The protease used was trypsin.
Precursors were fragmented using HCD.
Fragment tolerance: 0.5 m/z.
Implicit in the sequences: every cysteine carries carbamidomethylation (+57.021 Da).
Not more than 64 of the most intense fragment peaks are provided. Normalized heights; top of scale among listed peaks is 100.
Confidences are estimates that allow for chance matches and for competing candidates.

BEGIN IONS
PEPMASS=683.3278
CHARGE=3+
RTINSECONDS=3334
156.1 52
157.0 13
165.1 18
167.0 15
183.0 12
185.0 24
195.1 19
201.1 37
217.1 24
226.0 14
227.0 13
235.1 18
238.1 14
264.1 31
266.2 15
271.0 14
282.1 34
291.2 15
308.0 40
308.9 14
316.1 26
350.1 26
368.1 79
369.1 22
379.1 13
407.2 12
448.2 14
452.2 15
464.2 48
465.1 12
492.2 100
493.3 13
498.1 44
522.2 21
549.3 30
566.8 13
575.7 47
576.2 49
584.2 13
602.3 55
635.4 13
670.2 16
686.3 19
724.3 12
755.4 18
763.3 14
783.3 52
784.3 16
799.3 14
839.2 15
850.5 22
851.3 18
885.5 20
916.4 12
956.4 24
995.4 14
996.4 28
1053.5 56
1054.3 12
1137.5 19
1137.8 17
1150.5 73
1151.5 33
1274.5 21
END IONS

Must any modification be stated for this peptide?
Negative.

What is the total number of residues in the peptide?
It contains 19 residues.

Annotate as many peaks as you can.
156.1 (y1), 271.0 (y2), 368.1 (y3), 602.3 (y5), 885.5 (y8), 956.4 (y9), 1053.5 (y10), 1150.5 (y11), 576.2 (y11++), 308.0 (b2), 407.2 (b3), 995.4 (b9), 498.1 (b9++), 566.8 (y11-H2O++), 763.3 (b15-H2O++), 379.1 (a3), 724.3 (y14++ or b14++), 369.1 (y3 isotope), 1054.3 (y10 isotope), 1151.5 (y11 isotope)

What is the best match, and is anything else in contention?
1. FCVPPSPIPPAGPEPHPDH (confidence 99%)

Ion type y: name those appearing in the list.
y1, y2, y3, y5, y8, y9, y10 and y11.

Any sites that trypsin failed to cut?
None present.

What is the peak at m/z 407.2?
Peak at m/z 407.2, assigned b3: the first 3 residues (FCV), charge 1+.

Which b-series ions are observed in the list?
b2, b3 and b9.